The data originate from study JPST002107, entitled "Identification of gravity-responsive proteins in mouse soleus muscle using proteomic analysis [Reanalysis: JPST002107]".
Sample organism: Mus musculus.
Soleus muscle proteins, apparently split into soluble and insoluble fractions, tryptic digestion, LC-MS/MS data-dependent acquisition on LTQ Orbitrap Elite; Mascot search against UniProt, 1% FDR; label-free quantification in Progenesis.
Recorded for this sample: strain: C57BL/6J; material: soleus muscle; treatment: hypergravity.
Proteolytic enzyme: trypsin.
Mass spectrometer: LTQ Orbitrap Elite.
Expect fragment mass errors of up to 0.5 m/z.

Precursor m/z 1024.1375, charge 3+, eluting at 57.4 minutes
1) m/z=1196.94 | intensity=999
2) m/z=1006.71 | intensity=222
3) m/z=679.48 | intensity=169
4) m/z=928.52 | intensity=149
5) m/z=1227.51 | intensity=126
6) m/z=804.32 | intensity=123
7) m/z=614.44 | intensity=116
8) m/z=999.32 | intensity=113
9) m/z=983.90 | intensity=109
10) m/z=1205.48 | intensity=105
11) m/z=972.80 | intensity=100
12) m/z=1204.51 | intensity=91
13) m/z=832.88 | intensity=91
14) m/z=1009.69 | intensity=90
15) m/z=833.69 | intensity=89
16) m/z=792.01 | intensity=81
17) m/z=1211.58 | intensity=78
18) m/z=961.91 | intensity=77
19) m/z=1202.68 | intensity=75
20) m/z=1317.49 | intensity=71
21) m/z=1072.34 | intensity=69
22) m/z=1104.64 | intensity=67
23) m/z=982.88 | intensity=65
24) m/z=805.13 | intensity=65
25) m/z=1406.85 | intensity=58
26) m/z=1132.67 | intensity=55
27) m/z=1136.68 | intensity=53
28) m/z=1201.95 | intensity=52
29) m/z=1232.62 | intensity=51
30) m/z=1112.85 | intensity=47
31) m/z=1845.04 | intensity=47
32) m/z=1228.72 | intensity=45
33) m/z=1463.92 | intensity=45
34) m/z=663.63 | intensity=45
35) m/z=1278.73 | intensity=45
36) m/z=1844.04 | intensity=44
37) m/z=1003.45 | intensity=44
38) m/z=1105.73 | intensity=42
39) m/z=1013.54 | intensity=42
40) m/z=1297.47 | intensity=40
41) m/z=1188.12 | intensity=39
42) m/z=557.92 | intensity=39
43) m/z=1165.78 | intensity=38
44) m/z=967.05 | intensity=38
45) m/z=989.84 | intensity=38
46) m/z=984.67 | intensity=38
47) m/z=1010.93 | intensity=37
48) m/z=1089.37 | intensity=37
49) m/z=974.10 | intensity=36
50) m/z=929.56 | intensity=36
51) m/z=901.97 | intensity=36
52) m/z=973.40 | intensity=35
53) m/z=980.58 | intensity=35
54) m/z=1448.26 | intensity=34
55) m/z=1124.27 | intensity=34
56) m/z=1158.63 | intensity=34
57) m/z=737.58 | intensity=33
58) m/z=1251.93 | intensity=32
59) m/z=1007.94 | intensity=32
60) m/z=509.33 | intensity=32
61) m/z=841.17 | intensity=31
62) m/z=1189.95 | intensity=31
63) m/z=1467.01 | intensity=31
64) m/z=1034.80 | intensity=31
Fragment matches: 614.44 is y_6, 928.52 is y_10, 557.92 is y_12²⁺, 1211.58 is y_13, 804.32 is y_17²⁺, 832.88 is y_18²⁺, 999.32 is y_21²⁺, 1196.94 is y_25²⁺, 679.48 is b_8, 1278.73 is b_14, 1406.85 is b_15, 1463.92 is b_16, 1072.34 is b_23²⁺, 929.56 is y_10 M+1
Possible identities:
1) GLP(+15.99)GPP(+15.99)GAPGP(+15.99)QGFQGPP(+15.99)GEPGEP(+15.99)GGSGPMGPR, probability 15%
2) GLPGP(+15.99)P(+15.99)GAPGP(+15.99)QGFQGPPGEP(+15.99)GEP(+15.99)GGSGPMGPR, probability 10%
3) GLPGP(+15.99)P(+15.99)GAP(+15.99)GPQGFQGPP(+15.99)GEPGEP(+15.99)GGSGPMGPR, probability 10%
Precursor neutral mass: 3069.391 Da